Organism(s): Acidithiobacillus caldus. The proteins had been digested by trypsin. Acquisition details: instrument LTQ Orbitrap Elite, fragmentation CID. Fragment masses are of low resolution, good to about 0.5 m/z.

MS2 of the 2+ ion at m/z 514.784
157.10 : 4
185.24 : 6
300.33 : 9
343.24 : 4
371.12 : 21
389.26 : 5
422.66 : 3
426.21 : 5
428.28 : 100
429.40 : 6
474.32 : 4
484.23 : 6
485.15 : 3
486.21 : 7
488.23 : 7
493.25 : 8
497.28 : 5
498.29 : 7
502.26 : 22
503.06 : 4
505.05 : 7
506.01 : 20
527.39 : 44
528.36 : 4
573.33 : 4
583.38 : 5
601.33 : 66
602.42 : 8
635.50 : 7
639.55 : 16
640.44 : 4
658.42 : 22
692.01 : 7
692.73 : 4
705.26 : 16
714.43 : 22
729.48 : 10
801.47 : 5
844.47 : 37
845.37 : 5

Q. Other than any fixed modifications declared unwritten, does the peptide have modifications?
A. None.

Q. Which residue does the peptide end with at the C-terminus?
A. Residue: arginine (R).

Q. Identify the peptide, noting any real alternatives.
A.
1. AIDAMVPVGR | 99%

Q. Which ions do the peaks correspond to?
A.
y4: 428.28
b6: 601.33
y5: 527.39
y8: 844.47
y6: 658.42
b5: 502.26
b4: 371.12
parent-H2O++: 506.01
y7: 729.48
b3: 300.33
b6 iso1: 602.42
b2: 185.24
y4 iso1: 429.40
b5-H2O: 484.23
y8 iso1: 845.37
b6-H2O: 583.38
a6: 573.33
y5 iso1: 528.36
a5: 474.32
a4: 343.24

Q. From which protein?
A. ATP synthase subunit alpha (atpA, A0A1E7YX58), residues 153 to 162.